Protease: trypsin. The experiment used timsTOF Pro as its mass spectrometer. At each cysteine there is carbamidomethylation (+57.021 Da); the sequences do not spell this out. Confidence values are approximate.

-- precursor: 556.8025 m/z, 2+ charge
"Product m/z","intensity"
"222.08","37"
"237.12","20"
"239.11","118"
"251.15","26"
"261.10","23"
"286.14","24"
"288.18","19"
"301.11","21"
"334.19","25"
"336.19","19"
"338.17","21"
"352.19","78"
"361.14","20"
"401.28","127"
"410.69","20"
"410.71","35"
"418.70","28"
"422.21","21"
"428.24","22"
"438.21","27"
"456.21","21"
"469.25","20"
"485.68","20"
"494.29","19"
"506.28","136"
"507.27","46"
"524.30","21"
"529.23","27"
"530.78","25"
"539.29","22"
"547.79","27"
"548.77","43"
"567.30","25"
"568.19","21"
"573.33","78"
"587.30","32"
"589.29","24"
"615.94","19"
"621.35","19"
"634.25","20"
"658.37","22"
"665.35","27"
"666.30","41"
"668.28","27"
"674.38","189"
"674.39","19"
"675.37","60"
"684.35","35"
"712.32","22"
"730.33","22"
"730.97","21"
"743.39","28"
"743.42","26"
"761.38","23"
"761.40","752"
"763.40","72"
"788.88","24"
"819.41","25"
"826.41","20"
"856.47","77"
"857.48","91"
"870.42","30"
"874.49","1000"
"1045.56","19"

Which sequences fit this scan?
THLSTGDLLR (99%)

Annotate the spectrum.
401.28 y3 +LLR, 573.33 y5 +GD, 674.38 y6 +T, 761.40 y7 +S, 874.49 y8 +L, 506.28 y9^2 +H, 239.11 b2 +TH, 352.19 b3 +L, 712.32 b7, 743.39 y7-18, 856.47 y8-18, 334.19 b3-18, 547.79 precursor-18^2, 251.15 int. HL, 286.14 int. GDL, 338.17 int. HLS

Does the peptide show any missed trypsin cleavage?
Missed sites: 0.